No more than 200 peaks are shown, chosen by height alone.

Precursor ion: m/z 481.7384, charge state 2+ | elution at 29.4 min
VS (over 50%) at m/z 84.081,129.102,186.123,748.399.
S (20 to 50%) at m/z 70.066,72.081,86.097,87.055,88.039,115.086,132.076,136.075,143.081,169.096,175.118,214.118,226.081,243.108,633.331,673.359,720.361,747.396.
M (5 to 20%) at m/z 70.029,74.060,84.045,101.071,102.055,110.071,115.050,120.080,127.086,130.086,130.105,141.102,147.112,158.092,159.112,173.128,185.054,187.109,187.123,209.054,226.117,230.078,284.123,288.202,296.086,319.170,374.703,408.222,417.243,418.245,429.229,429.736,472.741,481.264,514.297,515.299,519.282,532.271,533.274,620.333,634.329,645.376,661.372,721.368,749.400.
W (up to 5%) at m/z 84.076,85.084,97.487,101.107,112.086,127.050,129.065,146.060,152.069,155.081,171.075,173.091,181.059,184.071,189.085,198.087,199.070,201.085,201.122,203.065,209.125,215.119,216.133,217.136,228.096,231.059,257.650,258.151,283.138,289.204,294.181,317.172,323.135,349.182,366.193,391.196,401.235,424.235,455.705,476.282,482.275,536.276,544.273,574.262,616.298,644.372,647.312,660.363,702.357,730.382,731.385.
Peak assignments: y1 +K (147.11), y2 +F (294.18), y3 +N (408.22), y4 +Q (536.28), y5 +P (633.33), y5++ (317.17), y6 +S (720.36), b2 +NQ (243.11), y1-H2O (129.10), y1-NH3 (130.09), y3-NH3 (391.20), y5-NH3 (616.30), y6-H2O (702.36), b2-NH3 (226.08), a1 (87.06), imm P (70.07), imm Q-NH3 (84.05), imm K-NH3 (84.08), imm Q (101.07), imm K (101.11), imm F (120.08), imm K-NH3 iso1 (85.08), y1-H2O iso1 (130.11), y5 iso1 (634.33), y6 iso1 (721.37)
Best candidate: NQSPQNFK (almost certain, 99%)
Molecular formula: C41H63N13O14
Theoretical neutral mass: 961.4617 Da
Precursor mass error: +0.5 ppm
Intensity explained: 31%
Bonds covered: 6 of 7
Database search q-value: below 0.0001
From protein: Protein LSM12 (LSM12, P38828)
Residues: 45-52
Organism: Saccharomyces cerevisiae
Observed mass: 961.462 Da

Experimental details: Taxon: Saccharomyces cerevisiae. Sample conditions: material: whole cell lysate, affinity pulldown eluate; medium: YPD; time: mid-exponential phase. Proteolytic enzyme: trypsin. For these measurements the instrument was Q Exactive.